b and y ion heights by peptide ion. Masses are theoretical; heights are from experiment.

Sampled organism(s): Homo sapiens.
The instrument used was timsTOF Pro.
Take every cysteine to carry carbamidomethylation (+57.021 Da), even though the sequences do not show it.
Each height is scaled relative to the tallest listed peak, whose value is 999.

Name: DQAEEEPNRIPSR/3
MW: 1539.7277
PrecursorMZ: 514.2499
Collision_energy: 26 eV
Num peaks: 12
244.09 788 b2
315.13 500 b3
359.20 546 y3
420.25 757 y7^2+
472.29 539 y4
484.77 578 y8^2+
535.23 999 b9^2+
549.29 804 y9^2+
613.81 859 y10^2+
649.33 718 y11^2+
702.26 460 b6
1097.57 367 y9

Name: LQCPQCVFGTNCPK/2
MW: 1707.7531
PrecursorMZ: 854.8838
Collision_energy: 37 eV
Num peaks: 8
242.15 837 b2
402.18 864 b3
518.24 716 y4
676.31 702 y6
787.32 999 b6
823.38 648 y7
886.39 904 b7
922.45 364 y8

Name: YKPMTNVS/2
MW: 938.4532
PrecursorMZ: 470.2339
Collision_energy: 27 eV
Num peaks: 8
292.17 989 b2
389.22 371 b3
420.21 552 y4
520.26 799 b4
621.31 761 b5
648.30 999 y6
735.35 647 b6
834.42 476 b7

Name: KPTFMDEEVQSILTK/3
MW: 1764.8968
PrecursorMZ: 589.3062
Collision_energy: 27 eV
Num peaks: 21
248.16 731 y2
327.20 593 b3
345.21 774 y6^2+
361.24 468 y3
394.75 762 y7^2+
474.27 537 b4
474.33 549 y4
489.72 649 b8^2+
539.25 481 b9^2+
561.36 937 y5
605.31 756 b5
646.79 643 b11^2+
689.42 999 y6
720.34 331 b6
720.36 531 y12^2+
788.49 331 y7
810.40 680 b14^2+
849.38 468 b7
917.53 493 y8
978.42 805 b8
1077.49 144 b9

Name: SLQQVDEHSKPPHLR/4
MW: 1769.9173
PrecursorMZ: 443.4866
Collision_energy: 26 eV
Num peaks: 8
310.19 819 y5^2+
425.26 372 y3
469.22 553 b8^2+
522.31 469 y4
556.31 525 b5
619.37 999 y5
742.37 350 b13^2+
834.49 372 y7

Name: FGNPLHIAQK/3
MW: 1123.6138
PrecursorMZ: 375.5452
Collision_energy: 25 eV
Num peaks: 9
298.68 999 y5^2+
346.21 412 y3
403.75 782 y7^2+
416.19 992 b4
459.29 412 y4
596.35 776 y5
666.34 377 b6
709.44 419 y6
806.49 300 y7